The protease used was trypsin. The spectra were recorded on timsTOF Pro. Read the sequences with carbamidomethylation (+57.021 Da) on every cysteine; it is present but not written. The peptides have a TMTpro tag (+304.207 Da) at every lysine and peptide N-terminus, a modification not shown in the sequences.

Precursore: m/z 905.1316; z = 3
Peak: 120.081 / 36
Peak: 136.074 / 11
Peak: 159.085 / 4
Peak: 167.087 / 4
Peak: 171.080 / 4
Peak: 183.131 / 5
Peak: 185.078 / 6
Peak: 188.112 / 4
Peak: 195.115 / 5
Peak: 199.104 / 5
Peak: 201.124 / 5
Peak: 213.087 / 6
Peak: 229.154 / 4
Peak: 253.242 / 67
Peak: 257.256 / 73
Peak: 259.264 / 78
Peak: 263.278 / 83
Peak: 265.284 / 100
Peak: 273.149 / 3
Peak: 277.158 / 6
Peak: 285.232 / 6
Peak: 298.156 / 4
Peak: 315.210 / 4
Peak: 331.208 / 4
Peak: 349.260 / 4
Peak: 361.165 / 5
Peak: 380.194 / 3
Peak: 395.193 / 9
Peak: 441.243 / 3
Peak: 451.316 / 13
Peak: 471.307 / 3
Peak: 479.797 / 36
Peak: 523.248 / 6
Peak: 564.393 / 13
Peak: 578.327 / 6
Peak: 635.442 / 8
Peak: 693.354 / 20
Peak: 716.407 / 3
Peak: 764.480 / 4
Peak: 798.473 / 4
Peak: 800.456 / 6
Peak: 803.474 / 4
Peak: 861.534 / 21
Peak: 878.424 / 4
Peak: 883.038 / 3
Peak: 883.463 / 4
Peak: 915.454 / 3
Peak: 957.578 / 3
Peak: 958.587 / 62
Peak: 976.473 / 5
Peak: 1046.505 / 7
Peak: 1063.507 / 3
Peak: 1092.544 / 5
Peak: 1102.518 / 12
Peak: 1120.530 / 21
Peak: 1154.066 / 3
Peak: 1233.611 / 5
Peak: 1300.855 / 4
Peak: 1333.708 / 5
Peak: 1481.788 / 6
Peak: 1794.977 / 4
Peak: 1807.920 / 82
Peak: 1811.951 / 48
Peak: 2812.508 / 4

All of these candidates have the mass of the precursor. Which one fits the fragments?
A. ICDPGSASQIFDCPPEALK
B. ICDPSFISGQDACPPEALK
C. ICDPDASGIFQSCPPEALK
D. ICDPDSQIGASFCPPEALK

Candidate C. Matched b and y ion counts: 10 for A, 9 for B, 14 for C and 11 for D.

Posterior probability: 99%
Fragment ions: 120.08 (imm(F)), 395.19 (PPEA internal), 451.32 (y1), 479.80 (y6++), 564.39 (y2), 578.33 (b2), 635.44 (y3), 693.35 (b3), 764.48 (y4), 861.53 (y5), 958.59 (y6), 976.47 (b6), 1063.51 (b7), 1102.52 (b8-H2O), 1120.53 (b8), 1233.61 (b9), 1333.71 (y9)